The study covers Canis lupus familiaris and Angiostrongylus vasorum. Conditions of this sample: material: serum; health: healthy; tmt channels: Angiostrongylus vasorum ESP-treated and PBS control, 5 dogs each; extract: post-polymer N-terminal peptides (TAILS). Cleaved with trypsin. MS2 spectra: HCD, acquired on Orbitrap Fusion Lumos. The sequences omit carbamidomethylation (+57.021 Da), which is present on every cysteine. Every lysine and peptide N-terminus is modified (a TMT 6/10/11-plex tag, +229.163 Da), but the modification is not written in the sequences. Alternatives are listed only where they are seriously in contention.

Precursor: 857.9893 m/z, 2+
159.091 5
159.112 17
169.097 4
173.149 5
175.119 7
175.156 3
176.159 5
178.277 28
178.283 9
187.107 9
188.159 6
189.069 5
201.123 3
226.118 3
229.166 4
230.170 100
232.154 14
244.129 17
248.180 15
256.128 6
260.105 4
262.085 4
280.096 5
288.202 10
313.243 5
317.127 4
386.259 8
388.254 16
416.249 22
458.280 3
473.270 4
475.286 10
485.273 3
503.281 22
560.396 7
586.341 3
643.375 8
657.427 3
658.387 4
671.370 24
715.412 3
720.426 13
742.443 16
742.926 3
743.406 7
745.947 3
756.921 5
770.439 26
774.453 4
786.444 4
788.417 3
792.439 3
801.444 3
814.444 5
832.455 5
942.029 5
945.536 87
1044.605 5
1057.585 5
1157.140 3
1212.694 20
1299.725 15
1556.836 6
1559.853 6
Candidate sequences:
  WSPAVPQCKAL, 99%
Modified residues: only the fixed ones
Monoisotopic mass: 1713.9642 Da
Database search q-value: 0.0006
Observed mass: 1713.964 Da
Peptide ends: one end was not made by the enzyme
Order taken from the database: P3-A4, P6-Q7
Fragment ions: 230.170 -> intact tag, 945.536 -> y6, 770.439 -> b5, 671.370 -> b4, 503.281 -> b2, 416.249 -> b1, 1212.694 -> y9, 742.443 -> a5, 388.254 -> a1, 1299.725 -> y10, 720.426 -> y4, 475.286 -> a2, 643.375 -> a4, 560.396 -> y3, 743.406 -> internal PQCK, 256.128 -> internal SPA, 814.444 -> internal PQCKA, 1044.605 -> y7, 159.091 -> imm(W), 756.921 -> b9^2, 473.270 -> y6^2, 169.097 -> internal PA, 226.118 -> internal PQ, 792.439 -> b10^2, 485.273 -> b2-H2O